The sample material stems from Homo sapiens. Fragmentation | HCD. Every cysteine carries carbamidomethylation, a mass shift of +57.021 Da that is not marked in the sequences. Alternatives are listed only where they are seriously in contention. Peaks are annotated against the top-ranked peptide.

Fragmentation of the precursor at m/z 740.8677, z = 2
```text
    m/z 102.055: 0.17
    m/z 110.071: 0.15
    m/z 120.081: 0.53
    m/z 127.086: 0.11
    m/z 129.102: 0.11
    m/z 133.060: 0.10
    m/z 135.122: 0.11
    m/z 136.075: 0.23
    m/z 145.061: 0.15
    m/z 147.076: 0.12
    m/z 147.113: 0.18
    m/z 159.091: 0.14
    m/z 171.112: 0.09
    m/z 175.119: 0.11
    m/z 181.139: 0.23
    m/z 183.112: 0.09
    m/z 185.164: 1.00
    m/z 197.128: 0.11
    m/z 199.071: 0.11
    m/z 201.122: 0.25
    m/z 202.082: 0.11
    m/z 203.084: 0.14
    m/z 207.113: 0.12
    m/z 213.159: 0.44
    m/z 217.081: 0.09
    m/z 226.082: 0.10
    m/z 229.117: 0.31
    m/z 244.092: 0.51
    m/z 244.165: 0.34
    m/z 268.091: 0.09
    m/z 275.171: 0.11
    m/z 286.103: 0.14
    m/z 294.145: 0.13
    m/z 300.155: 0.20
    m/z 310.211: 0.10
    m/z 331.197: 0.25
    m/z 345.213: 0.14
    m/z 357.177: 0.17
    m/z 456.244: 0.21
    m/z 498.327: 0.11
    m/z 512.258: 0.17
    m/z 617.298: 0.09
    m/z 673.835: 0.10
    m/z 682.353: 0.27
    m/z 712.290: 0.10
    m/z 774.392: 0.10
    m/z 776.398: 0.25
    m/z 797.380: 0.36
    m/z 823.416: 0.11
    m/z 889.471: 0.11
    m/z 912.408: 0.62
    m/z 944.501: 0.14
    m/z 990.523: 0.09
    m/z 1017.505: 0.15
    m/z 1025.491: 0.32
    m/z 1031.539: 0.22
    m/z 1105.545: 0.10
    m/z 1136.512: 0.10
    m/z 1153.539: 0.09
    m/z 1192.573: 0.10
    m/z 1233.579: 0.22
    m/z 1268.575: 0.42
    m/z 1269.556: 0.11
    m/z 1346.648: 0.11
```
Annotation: 120.081 -> F immonium, 129.102 -> y1-H2O, 147.113 -> y1, 185.164 -> a2, 201.122 -> int. ID-CO, 213.159 -> b2, 229.117 -> int. ID, 244.092 -> int. DQ, 244.165 -> y2, 331.197 -> y3, 357.177 -> int. IDQ, 456.244 -> b4, 682.353 -> y6, 797.380 -> y7, 912.408 -> y8, 1025.491 -> y9, 1136.512 -> y10-NH3, 1153.539 -> y10, 1268.575 -> y11
Best match: VIDQIDN(+0.98)GFFSPK
Probability correct: 99%
Also possible: none
PTMs: deamidation on N7
Elemental formula: C68H101N15O22
Precursor mass error: -2.5 ppm
Backbone bonds with an ion: 9 of 12
Source protein: Glycogen phosphorylase, liver form (PYGL, P06737)